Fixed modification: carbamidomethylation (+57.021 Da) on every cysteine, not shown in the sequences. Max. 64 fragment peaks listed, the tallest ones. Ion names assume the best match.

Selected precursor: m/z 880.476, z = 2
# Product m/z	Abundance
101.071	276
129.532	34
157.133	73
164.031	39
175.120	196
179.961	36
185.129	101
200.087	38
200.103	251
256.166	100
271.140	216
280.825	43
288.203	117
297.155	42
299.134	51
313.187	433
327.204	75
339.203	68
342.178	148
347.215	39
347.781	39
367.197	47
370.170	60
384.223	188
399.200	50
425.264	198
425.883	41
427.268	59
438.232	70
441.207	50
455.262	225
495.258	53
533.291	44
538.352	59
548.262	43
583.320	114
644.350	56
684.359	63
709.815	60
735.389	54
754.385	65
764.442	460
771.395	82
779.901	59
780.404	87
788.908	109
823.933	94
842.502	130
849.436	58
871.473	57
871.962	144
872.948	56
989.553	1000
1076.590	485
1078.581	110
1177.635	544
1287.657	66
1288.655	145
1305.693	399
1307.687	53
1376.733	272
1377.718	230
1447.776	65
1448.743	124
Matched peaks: y1 +R at 175.120 | y2 +L at 288.203 | y3 +H at 425.264 | y4 +L at 538.352 | y6 +PE at 764.442 | y8 +PQ at 989.553 | y9 +S at 1076.590 | y10 +T at 1177.635 | y11 +Q at 1305.693 | y12 +A at 1376.733 | y13 +A at 1447.776 | y15 2+ +AQ at 823.933 | b2 +IA at 185.129 | b3 +Q at 313.187 | b4 +A at 384.223 | b5 +A at 455.262 | b6 +Q at 583.320 | b7 +T at 684.359 | b8 +S at 771.395 | y11-NH3 at 1288.655 | y11-H2O 2+ at 644.350 | y14-NH3 2+ at 779.901 | b4-NH3 at 367.197 | b5-NH3 at 438.232 | a2 at 157.133 | a5 at 427.268 | precursor-H2O 2+ at 871.473 | precursor-NH3 2+ at 871.962 | int(AQ) at 200.103 | int(AQA) at 271.140 | int(AQAA) at 342.178 | int(QAAQ) at 399.200 | immonium Q at 101.071 | y14-NH3 2+ isotope at 780.404
Sequence: IAQAAQTSPQPELHLR
Reliability: confident
Molecular formula: C76H126N24O24; Monoisotopic mass: 1758.9377 Da; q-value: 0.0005; From protein: Biopolymer transport ExbD/TolR family protein (C7S16_5176, A0AAW9CU79); Species: Burkholderia thailandensis; Measured neutral mass: 1758.937 Da

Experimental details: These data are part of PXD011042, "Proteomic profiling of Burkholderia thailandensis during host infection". The study covers Homo sapiens and Burkholderia thailandensis. Sample conditions: extract: total lysate (input); fraction: gel band 9. The enzyme used for digestion was trypsin. Instrument for these spectra: Q Exactive.